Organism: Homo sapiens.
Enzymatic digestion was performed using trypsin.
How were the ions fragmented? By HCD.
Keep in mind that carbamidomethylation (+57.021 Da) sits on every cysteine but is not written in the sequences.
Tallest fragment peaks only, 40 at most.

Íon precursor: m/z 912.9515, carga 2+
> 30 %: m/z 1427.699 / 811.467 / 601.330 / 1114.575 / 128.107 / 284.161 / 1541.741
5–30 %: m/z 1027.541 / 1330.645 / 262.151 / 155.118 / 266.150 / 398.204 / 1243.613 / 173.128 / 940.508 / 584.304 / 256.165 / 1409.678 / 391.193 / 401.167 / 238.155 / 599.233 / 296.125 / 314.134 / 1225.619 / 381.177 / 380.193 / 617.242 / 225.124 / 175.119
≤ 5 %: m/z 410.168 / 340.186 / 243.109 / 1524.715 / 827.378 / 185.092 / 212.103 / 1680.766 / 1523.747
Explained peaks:
m/z 128.107: a1
m/z 175.119: y1
m/z 185.092: int. PS
m/z 212.103: int. NP
m/z 243.109: int. QN
m/z 256.165: a2
m/z 262.151: y2
m/z 266.150: b2-H2O
m/z 284.161: b2
m/z 296.125: int. PSE-H2O
m/z 314.134: int. PSE
m/z 340.186: int. EPI
m/z 380.193: b3-H2O
m/z 381.177: b3-NH3
m/z 391.193: y3
m/z 398.204: b3
m/z 401.167: int. PSES
m/z 584.304: y5-NH3
m/z 601.330: y5
m/z 617.242: int. PSESSE
m/z 811.467: y7
m/z 940.508: y8
m/z 1027.541: y9
m/z 1114.575: y10
m/z 1243.613: y11
m/z 1330.645: y12
m/z 1409.678: y13-H2O
m/z 1427.699: y13
m/z 1524.715: y14-NH3
m/z 1541.741: y14
Hits: {"[Acetyl]-LQNPSESSEPIPLESR": "confident"}
Mods: acetylation on the N-terminus; Molecular formula: C77H125N21O30; Theoretical neutral mass: 1823.8901 Da; Error: -0.9 ppm; Protein's organism: Homo sapiens; Order not shown by the fragments: L1-Q2, P10-I11, P12-L13